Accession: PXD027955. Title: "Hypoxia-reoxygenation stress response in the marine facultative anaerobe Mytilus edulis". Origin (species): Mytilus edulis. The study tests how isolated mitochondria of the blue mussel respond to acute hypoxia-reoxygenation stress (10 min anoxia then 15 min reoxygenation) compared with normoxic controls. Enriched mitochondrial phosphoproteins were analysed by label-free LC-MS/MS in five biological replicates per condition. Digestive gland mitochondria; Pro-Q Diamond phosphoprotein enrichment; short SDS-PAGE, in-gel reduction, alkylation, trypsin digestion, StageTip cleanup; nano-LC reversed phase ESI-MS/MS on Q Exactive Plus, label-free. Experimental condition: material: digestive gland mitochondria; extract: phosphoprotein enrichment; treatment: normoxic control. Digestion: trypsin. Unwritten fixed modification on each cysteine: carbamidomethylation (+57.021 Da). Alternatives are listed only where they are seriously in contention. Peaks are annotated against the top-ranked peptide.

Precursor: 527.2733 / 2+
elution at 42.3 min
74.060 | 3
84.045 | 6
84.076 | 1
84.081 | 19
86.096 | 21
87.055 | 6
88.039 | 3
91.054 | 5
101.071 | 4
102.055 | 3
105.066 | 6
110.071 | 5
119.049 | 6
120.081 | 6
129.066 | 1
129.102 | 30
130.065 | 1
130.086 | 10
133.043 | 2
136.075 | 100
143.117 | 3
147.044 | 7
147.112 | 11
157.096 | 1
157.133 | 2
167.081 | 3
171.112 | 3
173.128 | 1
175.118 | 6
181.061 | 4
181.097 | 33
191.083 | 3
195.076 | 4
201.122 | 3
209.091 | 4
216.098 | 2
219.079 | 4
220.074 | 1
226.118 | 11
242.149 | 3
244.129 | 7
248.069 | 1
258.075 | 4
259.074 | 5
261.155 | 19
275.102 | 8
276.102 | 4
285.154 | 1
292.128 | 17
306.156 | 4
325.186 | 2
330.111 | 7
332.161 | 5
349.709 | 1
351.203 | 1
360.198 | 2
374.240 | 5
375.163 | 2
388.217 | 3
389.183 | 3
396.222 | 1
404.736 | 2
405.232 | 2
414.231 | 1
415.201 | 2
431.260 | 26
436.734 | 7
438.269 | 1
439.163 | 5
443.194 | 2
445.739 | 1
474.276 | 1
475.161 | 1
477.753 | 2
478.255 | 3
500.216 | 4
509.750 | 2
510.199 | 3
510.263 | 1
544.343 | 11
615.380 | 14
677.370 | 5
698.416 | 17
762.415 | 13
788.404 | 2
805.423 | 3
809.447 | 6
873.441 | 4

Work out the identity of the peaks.
147.112 (y1 +K); 261.155 (y2 +N); 374.240 (y3 +L); 431.260 (y4 +G); 544.343 (y5 +I); 615.380 (y6 +A); 762.415 (y7 +M(ox)); 445.739 (y8++ +Q); 292.128 (b2 +YQ); 439.163 (b3 +M(ox)); 510.199 (b4 +A); 129.102 (y1-H2O); 130.086 (y1-NH3); 244.129 (y2-NH3); 414.231 (y4-NH3); 698.416 (y7-CH4SO); 873.441 (y8-NH3); 275.102 (b2-NH3); 375.163 (b3-CH4SO); 143.117 (internal-IG-CO); 171.112 (internal-IG); 191.083 (internal-M(ox)A-CO); 219.079 (internal-M(ox)A); 242.149 (internal-AIG); 276.102 (internal-QM(ox)); 285.154 (internal-GLN); 332.161 (internal-M(ox)AI); 389.183 (internal-M(ox)AIG); 84.045 (immonium Q-NH3); 84.081 (immonium K-NH3); 86.096 (immonium L/I); 87.055 (immonium N); 101.071 (immonium Q); 136.075 (immonium Y)

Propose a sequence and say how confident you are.
YQM(ox)AIGLNK
Confidence in the match: high, 99%
Alternative assignments: none found

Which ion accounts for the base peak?
m/z: 136.075 | Ion: immonium Y | Description: the immonium ion of tyrosine

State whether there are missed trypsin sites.
There are none.

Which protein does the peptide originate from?
Large ribosomal subunit protein eL36 (MEDL_18049, A0A8S3R313), residues 49 to 57.